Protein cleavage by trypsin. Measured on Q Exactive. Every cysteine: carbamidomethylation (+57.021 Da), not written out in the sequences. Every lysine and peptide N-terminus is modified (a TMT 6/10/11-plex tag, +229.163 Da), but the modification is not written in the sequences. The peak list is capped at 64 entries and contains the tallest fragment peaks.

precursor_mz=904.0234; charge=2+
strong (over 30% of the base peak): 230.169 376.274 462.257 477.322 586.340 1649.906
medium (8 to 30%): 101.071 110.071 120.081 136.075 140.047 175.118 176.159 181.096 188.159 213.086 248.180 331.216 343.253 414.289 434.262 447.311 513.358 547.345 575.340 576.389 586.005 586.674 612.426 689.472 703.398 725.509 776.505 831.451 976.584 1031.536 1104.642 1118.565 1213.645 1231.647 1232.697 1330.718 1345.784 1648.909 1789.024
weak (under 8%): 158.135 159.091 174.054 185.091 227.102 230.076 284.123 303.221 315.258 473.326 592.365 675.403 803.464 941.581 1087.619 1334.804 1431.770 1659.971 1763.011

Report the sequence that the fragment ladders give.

The neutral mass calculated from the precursor m/z 904.0234 and charge 2+ is 1806.032 Da.

y ladder as read from the C-terminus, with water plus a proton (19.018) as the base:
y1 376.274: +357.256 = K(+229.16)
y2 477.322: +101.048 = T
y3 576.389: +99.067 = V
y4 689.472: +113.083 = L/I
y5 776.505: +87.033 = S
y7 976.584: +200.079 = a gap (could be A + E, in either order)
y8 1104.642: +128.058 = Q
y9 1232.697: +128.055 = Q
y10 1345.784: +113.087 = L/I
Last y -> MH+ (whole peptide): 461.26 = a gap (could be M + T, after taking off the terminal +229.16, in either order)

b ladder, starting at 1.007 for a proton, read from the N-terminus:
b1 331.216: +330.209 = T with the terminal +229.16
b2 462.257: +131.041 = M
b3 575.340: +113.083 = L/I
b4 703.398: +128.058 = Q
b5 831.451: +128.053 = Q
b7 1031.536: +200.085 = a gap (could be A + E, in either order)
b8 1118.565: +87.029 = S
b9 1231.647: +113.082 = L/I
b10 1330.718: +99.071 = V
b11 1431.770: +101.052 = T
Taking water and the last b ion from MH+ leaves 357.26 = K(+229.16)

From these steps alone: TMLQQ[200.085 Da]SLVTK. L is written for L/I.

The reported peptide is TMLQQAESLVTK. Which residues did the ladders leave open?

200.085 = AE (calculated 200.080)
The whole peptide comes to 1806.033 Da, against 1806.032 measured.

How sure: 99%
Labelled peaks: y1 at 376.274; y2 at 477.322; y3 at 576.389; y4 at 689.472; y5 at 776.505; y7 at 976.584; y8 at 1104.642; y9 at 1232.697; y10 at 1345.784; b1 at 331.216; b2 at 462.257; b3 at 575.340; b4 at 703.398; b5 at 831.451; b7 at 1031.536; b8 at 1118.565; b9 at 1231.647; b10 at 1330.718; b11 at 1431.770; y8-NH3 at 1087.619; b9-H2O at 1213.645; a1 at 303.221; a2 at 434.262; a3 at 547.345; a4 at 675.403; a5 at 803.464; Imm-Q at 101.071; whole tag at 230.169